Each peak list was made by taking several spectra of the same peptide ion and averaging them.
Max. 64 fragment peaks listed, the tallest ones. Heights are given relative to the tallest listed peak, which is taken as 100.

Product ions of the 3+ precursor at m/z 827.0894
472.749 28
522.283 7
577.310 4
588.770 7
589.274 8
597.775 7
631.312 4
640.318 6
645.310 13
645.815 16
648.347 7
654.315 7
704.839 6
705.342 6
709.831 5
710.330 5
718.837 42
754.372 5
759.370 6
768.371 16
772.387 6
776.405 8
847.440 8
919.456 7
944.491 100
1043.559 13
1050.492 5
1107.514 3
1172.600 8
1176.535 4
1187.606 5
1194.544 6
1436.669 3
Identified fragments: 577.310 -> y5; 648.347 -> y6 +A; 776.405 -> y7 +Q; 847.440 -> y8 +A; 944.491 -> y9 +P; 472.749 -> y9^2; 1043.559 -> y10 +V; 522.283 -> y10^2; 1172.600 -> y11 +E; 772.387 -> b7; 919.456 -> b8 +F; 1050.492 -> b9 +M; 1107.514 -> b10 +G; 1194.544 -> b11 +S; 597.775 -> b11^2; 654.315 -> b12^2 +L; 1436.669 -> b13 +E; 718.837 -> b13^2; 768.371 -> b14^2 +V; 759.370 -> y7-17; 754.372 -> b7-18; 1176.535 -> b11-18; 588.770 -> b11-18^2; 645.310 -> b12-18^2; 709.831 -> b13-18^2; 589.274 -> b11-18^2 13C; 645.815 -> b12-18^2 13C; 710.330 -> b13-18^2 13C
Possible identities:
1. FSLSHSIFMGSLEVPAQASETIK | 0.99
Modifications: none
Chemical formula: C111H175N27O35S
Bond coverage: 12 of 22
Order not shown by the fragments: F1-I7, S19-K23

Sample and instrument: This sample is of Zea mays origin. Frag. method: CID.